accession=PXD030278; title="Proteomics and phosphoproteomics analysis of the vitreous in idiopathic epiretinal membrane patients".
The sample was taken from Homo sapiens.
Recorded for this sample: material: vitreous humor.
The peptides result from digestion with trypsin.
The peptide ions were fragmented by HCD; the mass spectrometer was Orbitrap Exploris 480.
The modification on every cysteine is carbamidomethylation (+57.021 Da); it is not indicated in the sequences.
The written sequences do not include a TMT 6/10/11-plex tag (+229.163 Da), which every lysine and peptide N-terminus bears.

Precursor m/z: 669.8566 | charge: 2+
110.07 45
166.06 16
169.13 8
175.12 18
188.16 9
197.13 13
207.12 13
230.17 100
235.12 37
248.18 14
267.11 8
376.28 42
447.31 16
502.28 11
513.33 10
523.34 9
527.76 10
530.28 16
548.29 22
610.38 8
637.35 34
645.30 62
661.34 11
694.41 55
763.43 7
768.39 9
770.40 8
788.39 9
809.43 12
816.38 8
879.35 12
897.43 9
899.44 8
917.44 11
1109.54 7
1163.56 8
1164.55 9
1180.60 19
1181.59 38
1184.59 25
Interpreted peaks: y1 = 376.28, y2 = 523.34, y4 = 694.41, y5 = 809.43, b3 = 530.28, b4 = 645.30, a3 = 502.28, precursor-NH3²⁺ = 661.34, tag ion = 230.17
Shortlist:
1. GNEN[Deamidated]GNFK | very strong
PTMs: deamidation on N4 | Formula: C52[13C]8H93N13[15N]2O19 | Theoretical neutral mass: 1337.6981 Da | Matched intensity: 41% | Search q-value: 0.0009 | Protein match: Desmocollin-2 (DSC2, Q02487) | Protein's organism: Homo sapiens | Measured neutral mass: 1337.699 Da | Residues whose order the peaks leave open: G1-E3, G5-N6